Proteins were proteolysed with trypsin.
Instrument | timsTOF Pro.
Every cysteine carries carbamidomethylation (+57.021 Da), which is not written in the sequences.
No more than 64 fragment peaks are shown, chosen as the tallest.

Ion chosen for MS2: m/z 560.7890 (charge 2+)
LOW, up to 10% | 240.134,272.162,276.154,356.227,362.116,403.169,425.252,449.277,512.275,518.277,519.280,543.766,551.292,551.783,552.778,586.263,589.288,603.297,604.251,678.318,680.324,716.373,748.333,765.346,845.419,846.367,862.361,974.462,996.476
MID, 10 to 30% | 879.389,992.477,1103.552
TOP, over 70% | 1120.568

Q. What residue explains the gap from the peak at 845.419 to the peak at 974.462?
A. They sit 129.043 apart, and that matches glutamate (E) (residue mass 129.043).

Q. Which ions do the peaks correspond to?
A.
* 276.154 = y2 +EK
* 518.277 = y4 +LE
* 678.318 = y5 +C
* 765.346 = y6 +S
* 879.389 = y7 +N
* 992.477 = y8 +L
* 356.227 = b3 +KLN
* 603.297 = b5 +SC
* 716.373 = b6 +L
* 845.419 = b7 +E
* 974.462 = b8 +E
* 748.333 = y6-NH3
* 862.361 = y7-NH3
* 425.252 = b4-H2O
* 586.263 = b5-NH3
* 551.783 = precursor-H2O++
* 1120.568 = precursor
* 362.116 = internal NSC

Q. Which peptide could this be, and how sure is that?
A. KLNSCLEEK (prob. 99%)

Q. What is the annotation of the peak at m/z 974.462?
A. The annotation at m/z 974.462 is b8, which stands for the first 8 residues (KLNSCLEE), charge 1+.

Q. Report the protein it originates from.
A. Chemotaxis protein MotB (SAMN05444388_11065, A0A1M5SNU0), residues 43 to 51 (not unique: other genes encoding it, 1).

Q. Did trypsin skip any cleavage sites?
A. 1 missed: after K1.

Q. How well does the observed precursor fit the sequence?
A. The expected m/z is 560.7870, making the error +3.6 ppm.